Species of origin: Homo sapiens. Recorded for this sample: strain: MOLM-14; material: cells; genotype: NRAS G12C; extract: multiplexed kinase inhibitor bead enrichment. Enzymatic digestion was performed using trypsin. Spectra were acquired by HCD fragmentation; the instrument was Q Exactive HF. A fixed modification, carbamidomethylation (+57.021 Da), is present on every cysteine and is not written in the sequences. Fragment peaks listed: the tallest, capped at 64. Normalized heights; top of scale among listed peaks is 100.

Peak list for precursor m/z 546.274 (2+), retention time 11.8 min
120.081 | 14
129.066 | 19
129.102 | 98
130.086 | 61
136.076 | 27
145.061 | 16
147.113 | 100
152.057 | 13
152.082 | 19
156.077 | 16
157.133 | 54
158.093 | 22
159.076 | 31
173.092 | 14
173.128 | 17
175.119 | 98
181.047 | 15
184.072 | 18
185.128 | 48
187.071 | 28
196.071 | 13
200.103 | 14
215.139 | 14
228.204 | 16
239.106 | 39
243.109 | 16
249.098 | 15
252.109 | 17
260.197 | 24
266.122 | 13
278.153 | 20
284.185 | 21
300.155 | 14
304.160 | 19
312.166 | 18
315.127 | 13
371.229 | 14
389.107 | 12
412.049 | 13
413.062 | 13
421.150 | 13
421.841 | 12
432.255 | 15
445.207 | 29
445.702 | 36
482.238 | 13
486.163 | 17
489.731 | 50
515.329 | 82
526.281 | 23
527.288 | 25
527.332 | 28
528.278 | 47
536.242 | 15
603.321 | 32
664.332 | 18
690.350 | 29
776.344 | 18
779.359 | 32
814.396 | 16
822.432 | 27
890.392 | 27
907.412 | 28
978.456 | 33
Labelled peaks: 147.113 is y1 +K | 278.153 is y2 +M | 536.242 is y4 +EE | 664.332 is y5 +K | 779.359 is y6 +D | 907.412 is y7 +Q | 978.456 is y8 +A | 489.731 is y8++ | 185.128 is b2 +LA | 814.396 is b7 | 129.102 is y1-H2O | 130.086 is y1-NH3 | 890.392 is y7-NH3 | 445.207 is y7-H2O++ | 445.702 is y7-NH3++ | 157.133 is a2 | 315.127 is int(AQD)
Interpretation: LAQDKEEMK (0.99)
PTMs: none | Calculated mass: 1090.5329 Da | Neutral mass: 1090.533 Da